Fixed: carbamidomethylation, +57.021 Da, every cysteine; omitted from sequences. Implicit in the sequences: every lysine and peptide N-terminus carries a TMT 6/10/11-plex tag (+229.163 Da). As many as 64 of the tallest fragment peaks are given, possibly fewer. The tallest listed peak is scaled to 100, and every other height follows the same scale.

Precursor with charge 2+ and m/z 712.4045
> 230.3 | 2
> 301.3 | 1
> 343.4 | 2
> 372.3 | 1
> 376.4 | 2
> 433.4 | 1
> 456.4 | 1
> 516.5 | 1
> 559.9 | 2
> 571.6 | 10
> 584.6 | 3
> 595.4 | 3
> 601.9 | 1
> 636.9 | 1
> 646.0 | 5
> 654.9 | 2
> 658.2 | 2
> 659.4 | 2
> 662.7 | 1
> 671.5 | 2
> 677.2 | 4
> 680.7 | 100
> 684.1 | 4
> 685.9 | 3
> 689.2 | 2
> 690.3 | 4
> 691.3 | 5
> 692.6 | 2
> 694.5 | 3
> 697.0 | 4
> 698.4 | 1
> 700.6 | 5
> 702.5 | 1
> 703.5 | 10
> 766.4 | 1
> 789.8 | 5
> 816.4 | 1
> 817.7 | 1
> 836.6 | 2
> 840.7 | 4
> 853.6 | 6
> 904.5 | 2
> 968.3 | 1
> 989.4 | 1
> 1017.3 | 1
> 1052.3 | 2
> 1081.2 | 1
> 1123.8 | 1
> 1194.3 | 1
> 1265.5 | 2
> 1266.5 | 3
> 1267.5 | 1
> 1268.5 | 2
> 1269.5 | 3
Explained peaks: 853.6 -> y5; 571.6 -> b3 +LID; 703.5 -> parent-H2O(2+)
Ranking:
- LIDSWM(ox)GK (highly likely, 90%)
Elemental formula: C59[13C]8H108N12[15N]2O17S
Theoretical neutral mass: 1422.7947 Da
Share of listed intensity explained: 12%
Backbone bonds with an ion: 1 of 7

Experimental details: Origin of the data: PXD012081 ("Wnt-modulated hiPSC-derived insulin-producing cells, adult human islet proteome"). Sampled organism(s): Homo sapiens. Recorded for this sample: run type: fraction series; material: hiPSC-derived pancreatic endocrine cells and adult pancreatic islets (mixed in TMT pool); extract: basic pH reversed-phase peptide fraction. Proteins were cut into peptides with trypsin. Tandem mass spectra were obtained on Orbitrap Fusion by means of CID fragmentation. MS2 resolution: low (0.5 m/z tolerance).